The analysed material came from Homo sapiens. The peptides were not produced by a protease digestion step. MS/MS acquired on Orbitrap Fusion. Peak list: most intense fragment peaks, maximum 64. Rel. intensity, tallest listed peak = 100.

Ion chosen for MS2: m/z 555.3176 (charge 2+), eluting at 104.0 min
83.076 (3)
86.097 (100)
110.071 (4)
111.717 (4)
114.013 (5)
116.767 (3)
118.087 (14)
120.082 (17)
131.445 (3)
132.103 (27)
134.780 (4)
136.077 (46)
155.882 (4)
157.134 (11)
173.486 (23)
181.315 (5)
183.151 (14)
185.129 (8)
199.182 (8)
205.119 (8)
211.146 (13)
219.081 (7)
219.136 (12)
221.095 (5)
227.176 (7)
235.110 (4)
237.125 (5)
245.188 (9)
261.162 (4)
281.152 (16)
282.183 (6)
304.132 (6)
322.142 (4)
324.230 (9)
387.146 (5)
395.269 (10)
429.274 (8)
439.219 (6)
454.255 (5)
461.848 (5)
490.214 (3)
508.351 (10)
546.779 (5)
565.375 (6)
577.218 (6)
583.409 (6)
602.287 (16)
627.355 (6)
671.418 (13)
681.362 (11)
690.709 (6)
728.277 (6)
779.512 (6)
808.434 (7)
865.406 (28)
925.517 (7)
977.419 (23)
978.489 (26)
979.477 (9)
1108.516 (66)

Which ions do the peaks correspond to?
[(118.087, "y1"), (281.152, "y2"), (439.219, "y4"), (602.287, "y5"), (925.517, "y8"), (185.129, "b2"), (282.183, "b3"), (395.269, "b4"), (508.351, "b5"), (671.418, "b6"), (157.134, "a2"), (304.132, "int YGT-H2O"), (322.142, "int YGT"), (324.230, "int LPL"), (86.097, "imm(L/I)"), (136.077, "imm(Y)")]

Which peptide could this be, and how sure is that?
ALPLLYGTYV [0.99]

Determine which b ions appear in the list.
b2, b3, b4, b5 and b6.